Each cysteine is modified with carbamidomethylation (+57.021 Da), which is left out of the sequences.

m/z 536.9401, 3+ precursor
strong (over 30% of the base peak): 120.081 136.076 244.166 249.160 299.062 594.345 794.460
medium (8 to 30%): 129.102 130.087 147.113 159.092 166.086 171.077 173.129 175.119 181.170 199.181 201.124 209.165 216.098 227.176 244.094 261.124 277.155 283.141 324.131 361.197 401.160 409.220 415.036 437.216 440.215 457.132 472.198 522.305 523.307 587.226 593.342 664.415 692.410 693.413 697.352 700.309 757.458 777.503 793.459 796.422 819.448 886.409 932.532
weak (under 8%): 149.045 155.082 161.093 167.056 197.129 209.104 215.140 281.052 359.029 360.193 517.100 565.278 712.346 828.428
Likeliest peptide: DLKPENVLLDAHMN 0.90
PTMs: none
Elemental formula: C69H113N19O23S
Precursor mass error: +0.5 ppm
Explained intensity: 10%
Bonds covered: 6 of 13
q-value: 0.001
Peptide ends: one end was not made by the enzyme
Residues the ladder does not order: D1-N6, H12-N14
Assignments:
401.160 y3
472.198 y4
587.226 y5
700.309 y6
697.352 b6
796.422 b7
201.124 a2

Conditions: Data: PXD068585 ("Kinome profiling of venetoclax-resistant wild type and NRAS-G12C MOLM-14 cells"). Taxon: Homo sapiens. Enzyme: trypsin. Acquisition details: instrument Q Exactive HF, fragmentation HCD.